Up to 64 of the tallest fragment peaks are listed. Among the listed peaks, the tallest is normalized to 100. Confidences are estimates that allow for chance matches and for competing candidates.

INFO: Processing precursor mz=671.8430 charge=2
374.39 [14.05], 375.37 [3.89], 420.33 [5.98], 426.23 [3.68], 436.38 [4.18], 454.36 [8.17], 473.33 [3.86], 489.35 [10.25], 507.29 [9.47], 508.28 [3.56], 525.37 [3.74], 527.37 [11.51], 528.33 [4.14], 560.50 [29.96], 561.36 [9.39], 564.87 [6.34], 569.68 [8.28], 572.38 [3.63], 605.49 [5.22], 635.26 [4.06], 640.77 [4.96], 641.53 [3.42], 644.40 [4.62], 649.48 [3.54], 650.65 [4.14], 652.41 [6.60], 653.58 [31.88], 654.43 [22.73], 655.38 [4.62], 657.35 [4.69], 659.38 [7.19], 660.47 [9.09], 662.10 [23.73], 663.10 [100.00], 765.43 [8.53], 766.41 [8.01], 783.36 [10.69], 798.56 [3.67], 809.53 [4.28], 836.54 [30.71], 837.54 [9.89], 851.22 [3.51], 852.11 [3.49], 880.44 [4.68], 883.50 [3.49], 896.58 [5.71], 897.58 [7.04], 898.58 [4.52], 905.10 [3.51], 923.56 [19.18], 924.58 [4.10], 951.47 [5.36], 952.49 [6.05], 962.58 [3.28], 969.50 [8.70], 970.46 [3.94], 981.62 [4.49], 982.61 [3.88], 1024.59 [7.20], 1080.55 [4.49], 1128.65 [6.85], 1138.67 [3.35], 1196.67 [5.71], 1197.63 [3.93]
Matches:
1. GFNTSYLWNIK (prob. 99%)
Modifications: none
Molecular formula: C64H91N15O17
Theoretical neutral mass: 1341.6717 Da
Intensity explained: 55%
Labelled peaks:
374.39 [14.05] <y3+>, 375.37 [3.89] <y3+ isotope>, 420.33 [5.98] <b4+>, 426.23 [3.68] <?>, 436.38 [4.18] <?>, 454.36 [8.17] <?>, 473.33 [3.86] <?>, 489.35 [10.25] <b5-H2O+>, 507.29 [9.47] <b5+>, 508.28 [3.56] <b5+ isotope>, 525.37 [3.74] <?>, 527.37 [11.51] <?>, 528.33 [4.14] <?>, 560.50 [29.96] <y4+>, 561.36 [9.39] <y4+ isotope>, 564.87 [6.34] <?>, 569.68 [8.28] <?>, 572.38 [3.63] <?>, 605.49 [5.22] <?>, 635.26 [4.06] <?>, 640.77 [4.96] <?>, 641.53 [3.42] <?>, 644.40 [4.62] <?>, 649.48 [3.54] <?>, 650.65 [4.14] <?>, 652.41 [6.60] <b6-H2O+>, 653.58 [31.88] <?>, 654.43 [22.73] <?>, 655.38 [4.62] <?>, 657.35 [4.69] <?>, 659.38 [7.19] <?>, 660.47 [9.09] <?>, 662.10 [23.73] <?>, 663.10 [100.00] <precursor-H2O++>, 765.43 [8.53] <b7-H2O+>, 766.41 [8.01] <?>, 783.36 [10.69] <b7+>, 798.56 [3.67] <?>, 809.53 [4.28] <?>, 836.54 [30.71] <y6+>, 837.54 [9.89] <y6+ isotope>, 851.22 [3.51] <?>, 852.11 [3.49] <?>, 880.44 [4.68] <?>, 883.50 [3.49] <?>, 896.58 [5.71] <?>, 897.58 [7.04] <?>, 898.58 [4.52] <?>, 905.10 [3.51] <?>, 923.56 [19.18] <y7+>, 924.58 [4.10] <y7+ isotope>, 951.47 [5.36] <b8-H2O+>, 952.49 [6.05] <b8-NH3+>, 962.58 [3.28] <?>, 969.50 [8.70] <b8+>, 970.46 [3.94] <b8+ isotope>, 981.62 [4.49] <?>, 982.61 [3.88] <?>, 1024.59 [7.20] <y8+>, 1080.55 [4.49] <?>, 1128.65 [6.85] <?>, 1138.67 [3.35] <y9+>, 1196.67 [5.71] <b10+>, 1197.63 [3.93] <b10+ isotope>

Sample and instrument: The study covers Bathymodiolus thermophilus and Bathymodiolus azoricus. Sample details: material: gill tissue. Proteins were proteolysed with trypsin. The fragment scans are low resolution (about ±0.5 m/z).